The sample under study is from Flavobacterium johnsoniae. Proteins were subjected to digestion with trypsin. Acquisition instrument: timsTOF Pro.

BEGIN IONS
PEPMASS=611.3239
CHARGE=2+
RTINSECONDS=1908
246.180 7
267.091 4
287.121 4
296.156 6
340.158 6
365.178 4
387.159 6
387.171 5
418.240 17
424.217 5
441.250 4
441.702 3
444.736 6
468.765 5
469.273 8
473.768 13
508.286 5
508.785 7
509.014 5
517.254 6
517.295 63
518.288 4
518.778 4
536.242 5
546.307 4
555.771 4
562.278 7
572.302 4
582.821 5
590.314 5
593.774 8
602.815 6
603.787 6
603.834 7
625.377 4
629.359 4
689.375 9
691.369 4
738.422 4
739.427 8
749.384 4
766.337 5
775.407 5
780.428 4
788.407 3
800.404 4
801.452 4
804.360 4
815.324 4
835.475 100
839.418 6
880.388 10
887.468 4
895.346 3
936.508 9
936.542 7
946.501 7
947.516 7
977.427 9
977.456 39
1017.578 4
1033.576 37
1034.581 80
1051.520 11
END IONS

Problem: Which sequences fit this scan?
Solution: GMPTPNQIHVK, confident

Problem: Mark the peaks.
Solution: 246.18 (y2) | 340.16 (internal PNQ) | 387.17 (b4) | 418.24 (y7^2) | 468.77 (y8^2) | 508.29 (y9-H2O^2) | 508.79 (y9-NH3^2) | 517.30 (y9^2) | 582.82 (y10^2) | 602.82 (p-NH3^2) | 689.38 (internal PNQIHV) | 738.42 (y6) | 835.48 (y7) | 839.42 (b8) | 936.54 (y8) | 1033.58 (y9)

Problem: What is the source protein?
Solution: Malate synthase (SAMN05444388_101171, A0A1M5FYN6), residues 385 to 395.

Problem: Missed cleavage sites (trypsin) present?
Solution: Zero missed sites.

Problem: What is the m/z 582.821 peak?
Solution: m/z 582.821 represents y10^2, namely the last 10 residues (MPTPNQIHVK), charge 2+.

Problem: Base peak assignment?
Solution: m/z 835.475 = y7; the last 7 residues (PNQIHVK), charge 1+.